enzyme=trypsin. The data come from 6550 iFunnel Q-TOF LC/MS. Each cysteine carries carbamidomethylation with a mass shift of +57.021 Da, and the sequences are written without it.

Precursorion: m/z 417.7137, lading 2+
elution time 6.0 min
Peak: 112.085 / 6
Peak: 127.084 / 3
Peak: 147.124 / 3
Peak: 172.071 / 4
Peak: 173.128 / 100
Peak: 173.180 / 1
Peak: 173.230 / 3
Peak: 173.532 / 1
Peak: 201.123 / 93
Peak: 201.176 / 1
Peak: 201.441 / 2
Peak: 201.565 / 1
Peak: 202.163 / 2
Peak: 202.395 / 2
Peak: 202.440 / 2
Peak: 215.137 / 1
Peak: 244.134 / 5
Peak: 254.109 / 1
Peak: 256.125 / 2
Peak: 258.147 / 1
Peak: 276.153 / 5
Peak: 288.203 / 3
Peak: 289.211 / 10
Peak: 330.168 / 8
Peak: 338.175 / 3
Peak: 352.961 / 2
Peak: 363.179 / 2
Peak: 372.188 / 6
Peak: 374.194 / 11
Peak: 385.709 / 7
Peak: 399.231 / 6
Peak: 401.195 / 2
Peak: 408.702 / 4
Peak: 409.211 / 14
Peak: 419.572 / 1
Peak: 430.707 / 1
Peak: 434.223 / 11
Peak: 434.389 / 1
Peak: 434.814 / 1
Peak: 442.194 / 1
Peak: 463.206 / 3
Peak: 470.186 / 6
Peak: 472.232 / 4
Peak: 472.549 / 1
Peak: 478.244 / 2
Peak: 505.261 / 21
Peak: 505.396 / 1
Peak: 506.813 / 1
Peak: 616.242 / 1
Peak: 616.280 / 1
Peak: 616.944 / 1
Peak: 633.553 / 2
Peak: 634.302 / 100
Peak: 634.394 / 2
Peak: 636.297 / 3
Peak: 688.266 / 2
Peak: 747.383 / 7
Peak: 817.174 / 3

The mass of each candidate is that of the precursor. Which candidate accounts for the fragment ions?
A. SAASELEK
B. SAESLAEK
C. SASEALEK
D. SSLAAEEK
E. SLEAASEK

E
b and y ions matched in the spectrum: 3 for A, 3 for B, 3 for C, 3 for D and 9 for E.

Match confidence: firm
Fragment assignments:
173.128 a2
201.123 b2
258.147 y2-H2O
276.153 y2
330.168 b3
374.194 y7²⁺
408.702 parent-H2O²⁺
434.223 y4
472.232 b5
505.261 y5
634.302 y6
747.383 y7